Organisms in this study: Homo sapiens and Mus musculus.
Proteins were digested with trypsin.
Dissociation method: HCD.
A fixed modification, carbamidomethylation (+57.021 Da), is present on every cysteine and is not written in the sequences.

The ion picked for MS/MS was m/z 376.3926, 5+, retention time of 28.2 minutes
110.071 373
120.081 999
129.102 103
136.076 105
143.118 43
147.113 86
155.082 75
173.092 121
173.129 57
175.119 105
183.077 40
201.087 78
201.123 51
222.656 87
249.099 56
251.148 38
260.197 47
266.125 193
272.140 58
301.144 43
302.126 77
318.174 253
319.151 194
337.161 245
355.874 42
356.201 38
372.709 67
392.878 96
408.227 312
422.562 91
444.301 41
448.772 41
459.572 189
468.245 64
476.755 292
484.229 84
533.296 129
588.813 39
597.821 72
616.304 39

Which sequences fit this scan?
{"HQAFEAELHANADRIR": "secure"}

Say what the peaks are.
{"y(1) +R": 175.12, "y(3) +RI": 444.30, "y(3)^2": 222.66, "y(6)^2 +NAD": 372.71, "y(7)^2 +A": 408.23, "y(8)^2 +H": 476.76, "y(8)^3": 318.17, "y(9)^2 +L": 533.30, "y(9)^3": 355.87, "y(10)^2 +E": 597.82, "y(11)^3 +A": 422.56, "b(2) +HQ": 266.13, "b(3) +A": 337.16, "b(4) +F": 484.23, "y(8)-17^2": 468.25, "y(10)-18^2": 588.81, "b(2)-17": 249.10, "b(3)-18": 319.15, "int(EA-28)": 173.09, "int(EA-18)": 183.08, "int(EA)": 201.09, "int(LH)": 251.15, "H immonium": 110.07, "F immonium": 120.08}

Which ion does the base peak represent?
Peak m/z 120.081 -> F immonium: the immonium ion of phenylalanine.

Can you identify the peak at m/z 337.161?
That's b(3) at m/z 337.161, in other words the first 3 residues (HQA), charge 1+.

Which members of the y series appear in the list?
y1, y3, y6, y7, y8, y9, y10 and y11.

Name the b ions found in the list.
b2, b3 and b4.